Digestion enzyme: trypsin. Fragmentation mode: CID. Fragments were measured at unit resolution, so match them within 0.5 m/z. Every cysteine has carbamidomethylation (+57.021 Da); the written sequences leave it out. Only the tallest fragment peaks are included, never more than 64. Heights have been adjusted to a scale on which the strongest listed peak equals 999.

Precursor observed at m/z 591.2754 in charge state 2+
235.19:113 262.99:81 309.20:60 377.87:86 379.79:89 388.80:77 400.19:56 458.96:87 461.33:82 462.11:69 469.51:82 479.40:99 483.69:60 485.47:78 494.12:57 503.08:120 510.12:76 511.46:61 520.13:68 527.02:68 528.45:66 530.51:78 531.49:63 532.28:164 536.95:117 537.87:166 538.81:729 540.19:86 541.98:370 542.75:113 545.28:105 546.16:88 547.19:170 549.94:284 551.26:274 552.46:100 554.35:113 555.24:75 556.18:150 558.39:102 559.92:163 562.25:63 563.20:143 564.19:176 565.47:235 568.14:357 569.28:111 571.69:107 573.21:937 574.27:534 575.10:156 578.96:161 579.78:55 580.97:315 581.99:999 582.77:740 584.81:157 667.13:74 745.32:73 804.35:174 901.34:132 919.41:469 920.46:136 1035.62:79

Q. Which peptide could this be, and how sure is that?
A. VYDTENANQK [99%]

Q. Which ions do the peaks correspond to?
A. precursor-H2O^2 = 581.99, y5 = 574.27, y8 = 919.41, y9^2 = 541.98, y7 = 804.35, y5 M+1 = 575.10, y8 M+1 = 920.46, y8-H2O = 901.34, a2 = 235.19, b4 = 479.40, b4-H2O = 461.33, b2 = 262.99, b9 = 1035.62

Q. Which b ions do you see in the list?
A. b2, b4 and b9.